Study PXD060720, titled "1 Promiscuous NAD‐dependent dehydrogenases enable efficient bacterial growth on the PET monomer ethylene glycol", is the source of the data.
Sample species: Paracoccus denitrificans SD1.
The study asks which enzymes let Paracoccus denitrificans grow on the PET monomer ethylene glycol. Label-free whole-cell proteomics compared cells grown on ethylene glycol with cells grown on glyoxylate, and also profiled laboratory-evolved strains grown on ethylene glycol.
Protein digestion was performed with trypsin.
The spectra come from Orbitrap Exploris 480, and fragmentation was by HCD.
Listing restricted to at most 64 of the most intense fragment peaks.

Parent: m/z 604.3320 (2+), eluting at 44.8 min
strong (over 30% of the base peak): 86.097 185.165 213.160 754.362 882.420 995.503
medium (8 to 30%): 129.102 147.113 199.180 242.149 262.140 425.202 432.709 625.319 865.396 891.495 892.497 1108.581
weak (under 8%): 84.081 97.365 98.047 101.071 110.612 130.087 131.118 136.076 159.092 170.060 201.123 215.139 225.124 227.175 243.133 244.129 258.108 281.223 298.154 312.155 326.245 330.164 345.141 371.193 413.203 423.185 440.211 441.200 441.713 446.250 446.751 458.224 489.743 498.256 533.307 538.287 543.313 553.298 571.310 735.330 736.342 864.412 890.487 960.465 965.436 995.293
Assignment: VLIQESIYDK (confident)
Chemical formula: C55H90N12O18
Bonds covered: 9 of 9
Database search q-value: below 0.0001
Protein match: Aldehyde dehydrogenase (adh, A1B4L2)
Observed mass: 1206.649 Da
Peak annotations:
m/z 84.081: imm(K-NH3)
m/z 86.097: imm(L/I)
m/z 101.071: imm(Q)
m/z 129.102: y1-H2O
m/z 130.087: y1-NH3
m/z 136.076: imm(Y)
m/z 147.113: y1
m/z 185.165: a2
m/z 199.180: int(LI-CO)
m/z 201.123: int(SI)
m/z 213.160: b2
m/z 227.175: int(LI)
m/z 242.149: int(IQ)
m/z 244.129: y2-H2O
m/z 258.108: int(QE)
m/z 262.140: y2
m/z 312.155: int(ESI-H2O)
m/z 326.245: b3
m/z 330.164: int(ESI)
m/z 345.141: int(QES)
m/z 371.193: int(IQE)
m/z 425.202: y3
m/z 432.709: y7-H2O(2+)
m/z 441.713: y7(2+)
m/z 458.224: int(IQES)
m/z 489.743: y8-NH3(2+)
m/z 498.256: y8(2+)
m/z 538.287: y4
m/z 625.319: y5
m/z 754.362: y6
m/z 864.412: y7-H2O
m/z 865.396: y7-NH3
m/z 882.420: y7
m/z 995.503: y8
m/z 1108.581: y9